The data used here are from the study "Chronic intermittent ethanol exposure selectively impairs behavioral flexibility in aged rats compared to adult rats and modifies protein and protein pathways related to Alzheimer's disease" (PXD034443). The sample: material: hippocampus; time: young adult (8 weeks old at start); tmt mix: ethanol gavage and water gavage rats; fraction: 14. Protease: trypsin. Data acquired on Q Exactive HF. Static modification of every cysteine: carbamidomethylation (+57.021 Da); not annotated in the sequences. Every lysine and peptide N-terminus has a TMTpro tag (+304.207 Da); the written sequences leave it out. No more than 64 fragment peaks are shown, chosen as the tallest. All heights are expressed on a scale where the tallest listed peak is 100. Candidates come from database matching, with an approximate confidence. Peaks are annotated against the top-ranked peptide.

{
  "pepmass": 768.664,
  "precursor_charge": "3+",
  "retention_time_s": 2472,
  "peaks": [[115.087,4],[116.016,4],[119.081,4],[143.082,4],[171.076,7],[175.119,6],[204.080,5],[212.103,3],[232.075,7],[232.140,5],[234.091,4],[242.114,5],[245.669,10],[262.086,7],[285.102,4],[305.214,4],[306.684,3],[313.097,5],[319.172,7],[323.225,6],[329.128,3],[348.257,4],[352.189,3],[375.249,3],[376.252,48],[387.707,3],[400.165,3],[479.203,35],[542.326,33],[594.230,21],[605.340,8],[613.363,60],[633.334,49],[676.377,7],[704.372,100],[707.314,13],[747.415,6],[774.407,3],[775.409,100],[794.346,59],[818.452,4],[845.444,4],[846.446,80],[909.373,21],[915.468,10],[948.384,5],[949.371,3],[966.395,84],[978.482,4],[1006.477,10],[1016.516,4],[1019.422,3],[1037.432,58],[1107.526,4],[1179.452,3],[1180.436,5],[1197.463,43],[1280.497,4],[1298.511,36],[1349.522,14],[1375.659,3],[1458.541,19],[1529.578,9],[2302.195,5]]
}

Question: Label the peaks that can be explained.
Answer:
175.12 → y1+ +R
232.14 → y2+ +G
319.17 → y3+ +S
479.20 → y4+ +C
594.23 → y5+ +D
707.31 → y6+ +L
794.35 → y7+ +S
909.37 → y8+ +D
966.40 → y9+ +G
1037.43 → y10+ +A
1197.46 → y11+ +C
1298.51 → y12+ +T
1458.54 → y13+ +C
1529.58 → y14+ +A
376.25 → b1+ +A
633.33 → b3+ +PC
704.37 → b4+ +A
775.41 → b5+ +A
846.45 → b6+ +A
1006.48 → b7+ +C
1107.53 → b8+ +T
948.38 → y9-H2O+
949.37 → y9-NH3+
1019.42 → y10-H2O+
1179.45 → y11-H2O+
1180.44 → y11-NH3+
1280.50 → y12-H2O+
348.26 → a1+
605.34 → a3+
676.38 → a4+
747.42 → a5+
818.45 → a6+
978.48 → a7+
115.09 → int(AA-CO)
143.08 → int(AA)
204.08 → int(CA-CO)
232.08 → int(CA)
234.09 → int(CT-CO)
262.09 → int(CT)
329.13 → int(PCA)
400.17 → int(PCAA)
305.21 → whole tag

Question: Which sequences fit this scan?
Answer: APCAAACTCAGDSLDCSGR (99%)

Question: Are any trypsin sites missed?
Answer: No missed sites.

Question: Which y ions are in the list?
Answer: y1, y2, y3, y4, y5, y6, y7, y8, y9, y10, y11, y12, y13 and y14.

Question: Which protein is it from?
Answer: Leucine-rich repeats and immunoglobulin-like domains 1 (Lrig1, M0RB60), residues 44 to 62.